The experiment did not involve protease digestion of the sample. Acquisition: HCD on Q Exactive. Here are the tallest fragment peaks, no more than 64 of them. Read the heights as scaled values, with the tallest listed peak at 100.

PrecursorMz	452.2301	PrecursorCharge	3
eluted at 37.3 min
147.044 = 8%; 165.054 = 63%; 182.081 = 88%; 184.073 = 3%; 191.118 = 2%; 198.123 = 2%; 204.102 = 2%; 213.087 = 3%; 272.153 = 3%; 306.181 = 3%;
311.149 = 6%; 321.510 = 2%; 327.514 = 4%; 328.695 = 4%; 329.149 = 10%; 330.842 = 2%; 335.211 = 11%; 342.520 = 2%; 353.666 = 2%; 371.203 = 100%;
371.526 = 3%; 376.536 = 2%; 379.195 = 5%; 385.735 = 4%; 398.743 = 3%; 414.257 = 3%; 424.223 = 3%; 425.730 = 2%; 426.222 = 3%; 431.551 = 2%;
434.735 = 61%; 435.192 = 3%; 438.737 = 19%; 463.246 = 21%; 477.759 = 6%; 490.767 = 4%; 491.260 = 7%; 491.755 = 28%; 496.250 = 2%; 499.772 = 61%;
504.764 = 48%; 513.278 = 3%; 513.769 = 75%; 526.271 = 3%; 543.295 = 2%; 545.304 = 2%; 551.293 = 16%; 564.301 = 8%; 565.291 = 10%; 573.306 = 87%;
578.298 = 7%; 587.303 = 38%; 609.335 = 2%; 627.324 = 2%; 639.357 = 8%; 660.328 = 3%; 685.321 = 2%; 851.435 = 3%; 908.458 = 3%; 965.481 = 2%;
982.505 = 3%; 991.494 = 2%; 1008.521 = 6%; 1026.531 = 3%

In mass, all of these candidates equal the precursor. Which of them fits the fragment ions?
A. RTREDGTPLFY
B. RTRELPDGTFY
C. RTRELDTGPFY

Choose B, RTRELPDGTFY. Tally of matched b and y ions: 8 for A, 11 for B and 9 for C.

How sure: 99%
Peak annotations: 182.081 y_1+, 329.149 y_2+, 414.257 b_3+, 543.295 b_4+, 272.153 b_4++, 328.695 b_5++, 434.735 b_7++, 463.246 b_8++, 1026.531 b_9+, 513.769 b_9++, 587.303 b_10++, 526.271 b_4-NH3+, 639.357 b_5-NH3+, 851.435 b_7-NH3+, 425.730 b_7-H2O++, 426.222 b_7-NH3++, 908.458 b_8-NH3+, 1008.521 b_9-H2O+, 504.764 b_9-H2O++, 578.298 b_10-H2O++, 213.087 internal PD